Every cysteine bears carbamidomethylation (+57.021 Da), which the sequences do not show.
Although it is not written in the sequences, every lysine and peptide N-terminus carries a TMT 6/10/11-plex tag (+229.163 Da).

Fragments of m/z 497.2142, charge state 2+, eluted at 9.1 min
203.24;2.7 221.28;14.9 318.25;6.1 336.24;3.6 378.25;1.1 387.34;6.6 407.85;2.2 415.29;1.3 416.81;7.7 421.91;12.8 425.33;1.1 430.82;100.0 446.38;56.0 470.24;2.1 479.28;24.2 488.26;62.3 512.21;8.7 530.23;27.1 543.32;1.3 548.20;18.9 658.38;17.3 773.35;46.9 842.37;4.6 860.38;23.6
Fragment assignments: y2+ +SD at 221.28; y3+ +D at 336.24; y5+ +PD at 548.20; b2+ +SE at 446.38; b3+ +P at 543.32; b4+ +D at 658.38; b5+ +D at 773.35; b6+ +S at 860.38; y2-H2O+ at 203.24; y3-H2O+ at 318.25; y5-H2O+ at 530.23; b6-H2O+ at 842.37; precursor-H2O++ at 488.26
Peptide: SEPDDSD
Posterior probability: 99%
Formula: C36[13C]4H61N8[15N]O20; Calculated mass: 992.4137 Da; Mass error: +0.1 ppm; Share of listed intensity explained: 63%; Precursor neutral mass: 992.414 Da

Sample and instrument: Biological source: Homo sapiens. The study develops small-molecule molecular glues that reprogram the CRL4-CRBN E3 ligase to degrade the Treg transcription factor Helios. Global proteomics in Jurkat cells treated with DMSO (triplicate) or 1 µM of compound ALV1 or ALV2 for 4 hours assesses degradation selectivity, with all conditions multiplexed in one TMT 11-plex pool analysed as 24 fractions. Sample conditions: run type: fraction series; strain: Jurkat; material: cells; health: T-cell acute lymphoblastic leukemia cell line; time: 4 hours; tmt channels: vehicle (DMSO) x3, ALV1 1 µM, ALV2 1 µM; fraction: 5. The protease used was trypsin. Instrument: Orbitrap Fusion Lumos, CID. MS2 resolution: low (0.5 m/z tolerance).